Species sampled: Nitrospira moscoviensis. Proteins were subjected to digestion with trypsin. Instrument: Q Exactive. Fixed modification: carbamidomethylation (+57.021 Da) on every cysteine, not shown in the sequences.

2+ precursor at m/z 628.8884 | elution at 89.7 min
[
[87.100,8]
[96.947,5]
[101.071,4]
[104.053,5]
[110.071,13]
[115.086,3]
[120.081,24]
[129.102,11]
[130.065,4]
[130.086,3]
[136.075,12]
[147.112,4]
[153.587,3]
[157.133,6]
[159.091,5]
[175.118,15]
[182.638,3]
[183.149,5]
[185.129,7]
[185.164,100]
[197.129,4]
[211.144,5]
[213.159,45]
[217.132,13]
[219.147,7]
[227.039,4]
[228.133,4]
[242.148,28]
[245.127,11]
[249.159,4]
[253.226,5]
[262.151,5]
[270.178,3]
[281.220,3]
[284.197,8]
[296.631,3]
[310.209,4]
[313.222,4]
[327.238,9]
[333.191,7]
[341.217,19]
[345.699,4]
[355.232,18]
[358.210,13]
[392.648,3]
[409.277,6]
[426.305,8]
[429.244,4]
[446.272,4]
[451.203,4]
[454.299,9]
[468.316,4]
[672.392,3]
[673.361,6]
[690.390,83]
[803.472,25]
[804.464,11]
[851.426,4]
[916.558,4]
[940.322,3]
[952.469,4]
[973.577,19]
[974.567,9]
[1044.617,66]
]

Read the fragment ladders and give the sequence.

The neutral mass is 1255.762 Da for the 2+ precursor at m/z 628.8884.

Here is the y series, read from the C-terminus and starting from water plus a proton (19.018):
y1 175.118: +156.100 = R
y2 262.151: +87.033 = S
y3 333.191: +71.040 = A
y4 446.272: +113.081 = L/I
y6 690.390: +244.118 = a gap that fits F + P, or L/I + M (order open)
y7 803.472: +113.082 = L/I
y8 916.558: +113.086 = L/I
y9 973.577: +57.019 = G
y10 1044.617: +71.040 = A
MH+ exceeds the last y ion by 212.15, corresponding to a gap that fits L/I + V (order open)

The b series is read from the N-terminus and starts from a proton (1.007):
b2 213.159: +212.152 = a gap that fits L/I + V (order open)
b3 284.197: +71.038 = A
b4 341.217: +57.020 = G
b5 454.299: +113.082 = L/I

Result: <212.152>AGLL<244.118>LASR, incomplete where a mass is shown. Mass does not tell L from I, so L stands for either.

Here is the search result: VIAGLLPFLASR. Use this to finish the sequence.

- VI: calculated 212.152, observed 212.152
- PF: calculated 244.121, observed 244.118
Calculated mass 1255.765 Da; observed 1255.762 Da.

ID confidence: very high
Peak annotations: 185.164 a2 | 690.390 y6 | 1044.617 y10 | 213.159 b2 | 242.148 internal IAG | 803.472 y7 | 120.081 F immonium | 973.577 y9 | 341.217 b4 | 355.232 internal IAGL | 175.118 y1 | 358.210 internal LPF | 245.127 y2-NH3 | 454.299 b5 | 284.197 b3 | 426.305 a5 | 333.191 y3 | 185.129 internal IA | 673.361 y6-NH3 | 157.133 internal IA-CO | 262.151 y2 | 183.149 internal LP-CO | 211.144 internal LP | 429.244 y4-NH3 | 345.699 y6(2+) | 916.558 y8 | 313.222 a4 | 446.272 y4